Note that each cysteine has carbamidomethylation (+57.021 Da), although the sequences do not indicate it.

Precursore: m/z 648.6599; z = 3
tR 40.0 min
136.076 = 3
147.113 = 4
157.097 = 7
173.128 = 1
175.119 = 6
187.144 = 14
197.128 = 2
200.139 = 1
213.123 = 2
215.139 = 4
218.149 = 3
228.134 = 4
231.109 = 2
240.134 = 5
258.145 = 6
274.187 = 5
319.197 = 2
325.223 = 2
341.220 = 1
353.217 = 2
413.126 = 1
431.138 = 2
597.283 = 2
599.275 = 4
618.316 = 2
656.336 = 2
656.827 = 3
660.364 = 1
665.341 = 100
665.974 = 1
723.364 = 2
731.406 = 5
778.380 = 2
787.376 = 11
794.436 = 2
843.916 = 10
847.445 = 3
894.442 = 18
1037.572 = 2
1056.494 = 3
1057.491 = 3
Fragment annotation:
m/z 175.119: y1 +R
m/z 274.187: y2 +V
m/z 618.316: y5 +SQE
m/z 731.406: y6 +L
m/z 665.341: y11^2+
m/z 787.376: y13^2+ +ED
m/z 843.916: y14^2+ +L
m/z 894.442: y15^2+ +T
m/z 157.097: b2 +GV
m/z 258.145: b3 +T
m/z 656.336: y11-18^2+
m/z 656.827: y11-17^2+
m/z 240.134: b3-18
m/z 353.217: b4-18
m/z 597.283: b6-18
m/z 187.144: int(TL-28)
m/z 197.128: int(TL-18)
m/z 215.139: int(TL)
m/z 599.275: int(PRTED)
Potential peptides: {"GVTLEDPRTEDLSQEVR": "firm"}
PTMs: none
Molecular formula: C80H134N24O32
Calculated mass: 1942.9596 Da
Intensity explained: 82%
Backbone bonds with an ion: 8 of 16
Residues the ladder does not order: G1-V2, E5-D6, P7-D11, S13-E15

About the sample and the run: For digestion, trypsin was used. Data acquired on Q Exactive HF.